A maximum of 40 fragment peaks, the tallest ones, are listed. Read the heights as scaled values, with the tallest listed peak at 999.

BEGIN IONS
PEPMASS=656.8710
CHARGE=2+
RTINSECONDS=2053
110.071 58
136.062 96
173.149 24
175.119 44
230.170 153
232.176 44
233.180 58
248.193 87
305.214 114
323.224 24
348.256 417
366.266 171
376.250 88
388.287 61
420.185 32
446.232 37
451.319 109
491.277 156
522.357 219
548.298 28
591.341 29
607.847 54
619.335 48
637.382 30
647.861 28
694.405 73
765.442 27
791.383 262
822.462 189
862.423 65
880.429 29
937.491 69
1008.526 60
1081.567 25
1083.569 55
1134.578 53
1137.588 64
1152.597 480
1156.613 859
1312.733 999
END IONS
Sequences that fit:
  (+304.21)-ADGAGDAK(+304.21), probability 99%
Chemical formula: C43[13C]14H95N11[15N]4O19; Monoisotopic mass: 1311.7280 Da; Error: -0.4 ppm; Bond coverage: 7 of 7; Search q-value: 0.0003; Residues whose order the peaks leave open: none
Assignments: intact tag (305.21), a(1) (348.26), b(1) (376.25), y(1) (451.32), b(2) (491.28), y(2) (522.36), b(3) (548.30), a(4) (591.34), b(4) (619.34), y(3) (637.38), precursor-H2O^2+ (647.86), y(4) (694.41), y(5) (765.44), b(6) (791.38), y(6) (822.46), b(7) (862.42), y(7) (937.49), precursor (1312.73)

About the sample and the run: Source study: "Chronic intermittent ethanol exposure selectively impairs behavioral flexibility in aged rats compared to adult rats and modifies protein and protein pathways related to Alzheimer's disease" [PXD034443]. Source species: Rattus norvegicus. The sample: material: hippocampus; time: aged (70 weeks old at start); extract: phosphopeptide enrichment; tmt mix: ethanol gavage and water gavage rats; fraction: 5. Proteolysis: trypsin. Mass spectrometer used: Q Exactive HF.